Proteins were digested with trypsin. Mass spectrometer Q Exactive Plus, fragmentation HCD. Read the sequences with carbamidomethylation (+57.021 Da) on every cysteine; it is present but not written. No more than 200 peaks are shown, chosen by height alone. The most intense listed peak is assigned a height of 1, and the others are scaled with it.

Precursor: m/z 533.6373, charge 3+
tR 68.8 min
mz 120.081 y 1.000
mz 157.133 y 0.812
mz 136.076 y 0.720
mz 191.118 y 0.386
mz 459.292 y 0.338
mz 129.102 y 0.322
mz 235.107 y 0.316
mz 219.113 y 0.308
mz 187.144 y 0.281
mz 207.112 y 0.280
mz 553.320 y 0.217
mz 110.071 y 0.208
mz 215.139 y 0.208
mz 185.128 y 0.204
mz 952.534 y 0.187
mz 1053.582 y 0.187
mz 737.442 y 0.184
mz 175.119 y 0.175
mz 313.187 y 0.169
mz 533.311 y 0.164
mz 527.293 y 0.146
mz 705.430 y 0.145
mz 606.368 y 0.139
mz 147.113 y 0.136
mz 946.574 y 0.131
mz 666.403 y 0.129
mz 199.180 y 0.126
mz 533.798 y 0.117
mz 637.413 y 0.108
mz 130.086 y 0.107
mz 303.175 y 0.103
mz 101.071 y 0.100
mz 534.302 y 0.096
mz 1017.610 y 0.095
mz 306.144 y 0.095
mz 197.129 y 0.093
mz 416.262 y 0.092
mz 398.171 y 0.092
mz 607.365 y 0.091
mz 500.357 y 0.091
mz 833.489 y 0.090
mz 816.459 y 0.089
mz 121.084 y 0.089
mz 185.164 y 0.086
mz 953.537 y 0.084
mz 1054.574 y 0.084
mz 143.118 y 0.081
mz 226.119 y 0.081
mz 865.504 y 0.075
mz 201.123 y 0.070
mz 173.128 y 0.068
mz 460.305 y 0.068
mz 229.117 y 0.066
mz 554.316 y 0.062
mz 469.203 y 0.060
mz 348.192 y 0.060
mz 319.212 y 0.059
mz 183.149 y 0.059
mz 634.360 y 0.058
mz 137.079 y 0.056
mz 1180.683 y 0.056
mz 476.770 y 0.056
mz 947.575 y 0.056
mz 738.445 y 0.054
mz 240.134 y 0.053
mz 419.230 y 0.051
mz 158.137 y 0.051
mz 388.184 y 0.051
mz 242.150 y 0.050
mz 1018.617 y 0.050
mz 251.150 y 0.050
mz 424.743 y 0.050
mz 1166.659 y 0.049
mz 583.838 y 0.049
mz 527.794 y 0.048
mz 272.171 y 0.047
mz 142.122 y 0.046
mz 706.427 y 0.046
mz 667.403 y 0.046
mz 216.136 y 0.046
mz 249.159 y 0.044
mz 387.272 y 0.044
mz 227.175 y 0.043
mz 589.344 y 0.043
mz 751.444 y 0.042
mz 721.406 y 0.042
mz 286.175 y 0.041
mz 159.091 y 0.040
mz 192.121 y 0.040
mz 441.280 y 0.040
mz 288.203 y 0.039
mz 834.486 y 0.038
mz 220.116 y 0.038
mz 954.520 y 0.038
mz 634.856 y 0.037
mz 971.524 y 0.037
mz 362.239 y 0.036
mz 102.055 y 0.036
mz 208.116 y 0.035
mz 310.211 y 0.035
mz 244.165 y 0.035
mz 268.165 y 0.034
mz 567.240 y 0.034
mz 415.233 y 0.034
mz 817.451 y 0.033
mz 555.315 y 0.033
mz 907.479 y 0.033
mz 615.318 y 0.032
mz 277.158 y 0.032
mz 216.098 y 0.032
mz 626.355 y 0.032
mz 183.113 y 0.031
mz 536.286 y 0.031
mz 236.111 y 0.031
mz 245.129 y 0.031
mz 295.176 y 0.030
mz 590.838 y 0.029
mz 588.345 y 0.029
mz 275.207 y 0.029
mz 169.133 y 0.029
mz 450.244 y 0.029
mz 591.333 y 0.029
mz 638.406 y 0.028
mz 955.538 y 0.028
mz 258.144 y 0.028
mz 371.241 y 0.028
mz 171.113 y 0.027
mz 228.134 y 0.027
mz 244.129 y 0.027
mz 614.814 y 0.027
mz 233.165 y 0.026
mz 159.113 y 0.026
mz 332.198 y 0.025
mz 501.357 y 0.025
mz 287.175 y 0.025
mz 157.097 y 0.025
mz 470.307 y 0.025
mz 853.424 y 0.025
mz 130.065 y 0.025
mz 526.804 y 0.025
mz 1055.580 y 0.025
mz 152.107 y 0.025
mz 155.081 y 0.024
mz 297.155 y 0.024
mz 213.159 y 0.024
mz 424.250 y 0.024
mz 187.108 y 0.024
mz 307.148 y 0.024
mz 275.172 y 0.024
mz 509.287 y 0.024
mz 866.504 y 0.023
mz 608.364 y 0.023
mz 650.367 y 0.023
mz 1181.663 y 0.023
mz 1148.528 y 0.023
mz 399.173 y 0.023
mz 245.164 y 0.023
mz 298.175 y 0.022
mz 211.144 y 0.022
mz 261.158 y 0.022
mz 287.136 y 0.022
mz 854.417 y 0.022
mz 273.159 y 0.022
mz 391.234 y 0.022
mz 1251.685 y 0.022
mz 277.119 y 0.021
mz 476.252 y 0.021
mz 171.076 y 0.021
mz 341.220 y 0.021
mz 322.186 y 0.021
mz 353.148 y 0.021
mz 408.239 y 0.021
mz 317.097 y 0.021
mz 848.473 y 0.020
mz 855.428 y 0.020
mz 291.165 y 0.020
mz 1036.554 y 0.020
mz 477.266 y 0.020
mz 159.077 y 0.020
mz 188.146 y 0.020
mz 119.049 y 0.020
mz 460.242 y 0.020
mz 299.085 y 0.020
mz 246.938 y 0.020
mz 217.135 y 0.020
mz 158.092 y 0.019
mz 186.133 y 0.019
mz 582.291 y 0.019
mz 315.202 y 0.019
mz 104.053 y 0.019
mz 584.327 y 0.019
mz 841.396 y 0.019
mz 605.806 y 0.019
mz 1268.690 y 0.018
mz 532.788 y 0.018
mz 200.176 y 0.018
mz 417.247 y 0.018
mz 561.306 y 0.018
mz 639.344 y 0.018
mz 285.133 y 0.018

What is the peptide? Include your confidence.
- FALTLTSQALHIQR - 0.99

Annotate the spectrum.
101.071 (imm(Q)); 110.071 (imm(H)); 120.081 (imm(F)); 121.084 (imm(F) M+1); 158.092 (y1-NH3+); 175.119 (y1+); 191.118 (a2+); 192.121 (a2+ M+1); 219.113 (b2+); 220.116 (b2+ M+1); 268.165 (int. ALT-H2O); 286.175 (int. ALT); 287.136 (int. SQA); 303.175 (y2+); 313.187 (int. QAL); 322.186 (int. ALH); 332.198 (b3+); 388.184 (int. TSQA); 415.233 (b4-H2O+); 416.262 (y3+); 424.743 (y7-NH3++); 450.244 (int. QALH); 476.770 (y8++); 527.293 (y9++); 527.794 (y9++ M+1); 553.320 (y4+); 583.838 (y10++); 634.360 (y11++); 634.856 (y11++ M+1); 666.403 (y5+); 667.403 (y5+ M+1); 737.442 (y6+); 738.445 (y6+ M+1); 848.473 (y7-NH3+); 865.504 (y7+); 866.504 (y7+ M+1); 952.534 (y8+); 953.537 (y8+ M+1); 1036.554 (y9-NH3+); 1053.582 (y9+); 1166.659 (y10+)
Probably mixed in: AIYAYALQVFPSKK/3 at m/z 533.64, with 147.113 (y1+); 185.128 (b2+); 275.207 (y2+); 348.192 (b3+); 362.239 (y3+); 419.230 (b4+); 459.292 (y4+); 582.291 (b5+); 705.430 (y6+); 833.489 (y7+); 946.574 (y8+); 1017.610 (y9+)